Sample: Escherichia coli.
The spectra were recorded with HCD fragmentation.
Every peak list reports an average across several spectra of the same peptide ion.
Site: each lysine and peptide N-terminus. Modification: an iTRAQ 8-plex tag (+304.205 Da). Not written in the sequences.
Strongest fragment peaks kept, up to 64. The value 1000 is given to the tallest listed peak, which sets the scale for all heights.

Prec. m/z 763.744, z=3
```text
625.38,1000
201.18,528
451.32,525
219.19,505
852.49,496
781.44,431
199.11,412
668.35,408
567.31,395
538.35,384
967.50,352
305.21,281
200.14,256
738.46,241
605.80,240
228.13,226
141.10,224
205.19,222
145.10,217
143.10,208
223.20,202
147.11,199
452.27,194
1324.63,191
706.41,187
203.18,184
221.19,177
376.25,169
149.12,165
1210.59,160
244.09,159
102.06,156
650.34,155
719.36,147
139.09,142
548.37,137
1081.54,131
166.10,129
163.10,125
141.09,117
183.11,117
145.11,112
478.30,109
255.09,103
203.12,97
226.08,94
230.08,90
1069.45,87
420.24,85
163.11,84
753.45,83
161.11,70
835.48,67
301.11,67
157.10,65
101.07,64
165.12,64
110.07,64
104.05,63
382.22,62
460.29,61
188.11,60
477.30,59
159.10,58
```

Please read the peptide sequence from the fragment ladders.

Neutral precursor mass: 2288.210 Da, from m/z 763.744 at charge 3+.

y series, C-terminal residue first, counted from water plus a proton (19.018):
y1 451.32: +432.30 = K(+304.21)
y2 538.35: +87.03 = S
y3 625.38: +87.03 = S
y4 738.46: +113.08 = L/I
Whole peptide (MH+) minus the last y ion: 1550.76 = a gap that this step does not resolve

We read the b series from the N-terminus, starting from a proton (1.007):
b2 567.31: +566.30 = a gap that could be D + F, or M + M, after taking off the terminal +304.21
b3 668.35: +101.04 = T
b4 781.44: +113.09 = L/I
b 967.50: +186.06 = a gap that could be W, or A + D, or E + G
b 1081.54: +114.04 = N
b 1210.59: +129.05 = E
b 1324.63: +114.04 = N

b 1324.63 plus y 738.46 differs from the neutral mass plus two protons by 227.13 = a gap that could be A + R, or L/I + N, or Q + V

What the steps support is <gap 566.30>TL<gap 186.06>NEN<gap 227.13>LSSK; they leave the rest open. Leu and Ile weigh the same, so both are written L.

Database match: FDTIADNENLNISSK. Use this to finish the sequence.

- (itraq8)-FD: calculated 566.301, observed 566.30
- AD: calculated 186.064, observed 186.06
- LN: calculated 227.127, observed 227.13
Its calculated mass is 2288.211 Da, and the precursor gives 2288.210.

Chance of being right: 99%
Marked peaks: 451.32 y1, 538.35 y2, 625.38 y3, 738.46 y4, 567.31 b2, 668.35 b3, 781.44 b4, 967.50 b6, 1081.54 b7, 1210.59 b8, 1324.63 b9, 835.48 y5-NH3, 650.34 b3-H2O, 753.45 a4, 200.14 int(NL-CO), 226.08 int(NE-H2O), 228.13 int(NL), 230.08 int(DN), 244.09 int(NE), 301.11 int(ADN), 102.06 imm(E), 305.21 intact tag